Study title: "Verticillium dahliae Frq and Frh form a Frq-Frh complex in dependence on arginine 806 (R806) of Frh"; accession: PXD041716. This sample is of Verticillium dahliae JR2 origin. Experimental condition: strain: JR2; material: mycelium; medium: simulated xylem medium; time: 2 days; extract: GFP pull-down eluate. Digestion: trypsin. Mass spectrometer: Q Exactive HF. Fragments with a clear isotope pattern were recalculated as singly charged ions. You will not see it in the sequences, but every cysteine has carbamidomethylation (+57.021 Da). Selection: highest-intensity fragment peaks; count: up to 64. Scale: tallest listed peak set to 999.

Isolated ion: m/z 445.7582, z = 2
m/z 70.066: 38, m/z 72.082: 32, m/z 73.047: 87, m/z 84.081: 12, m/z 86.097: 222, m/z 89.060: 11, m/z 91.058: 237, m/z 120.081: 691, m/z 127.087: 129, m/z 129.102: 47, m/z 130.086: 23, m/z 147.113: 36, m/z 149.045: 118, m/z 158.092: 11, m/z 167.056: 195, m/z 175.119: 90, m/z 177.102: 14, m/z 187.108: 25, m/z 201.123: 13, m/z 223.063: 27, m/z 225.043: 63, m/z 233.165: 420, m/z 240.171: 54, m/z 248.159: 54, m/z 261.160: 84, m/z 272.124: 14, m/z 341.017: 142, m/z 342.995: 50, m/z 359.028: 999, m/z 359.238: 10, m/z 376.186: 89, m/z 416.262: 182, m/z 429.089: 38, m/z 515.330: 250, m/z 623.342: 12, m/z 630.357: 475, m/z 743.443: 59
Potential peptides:
1) FLDVGLAR	99%
Modified residues: none; Mass error: -0.3 ppm; Share of listed intensity explained: 52%; Precursor neutral mass: 889.502 Da
Annotated peaks:
175.119,y1
359.238,y3
416.262,y4
515.330,y5
630.357,y6
743.443,y7
261.160,b2
376.186,b3
158.092,y1-17
233.165,a2
272.124,int. DVG
72.082,Imm-V
86.097,Imm-L/I
120.081,Imm-F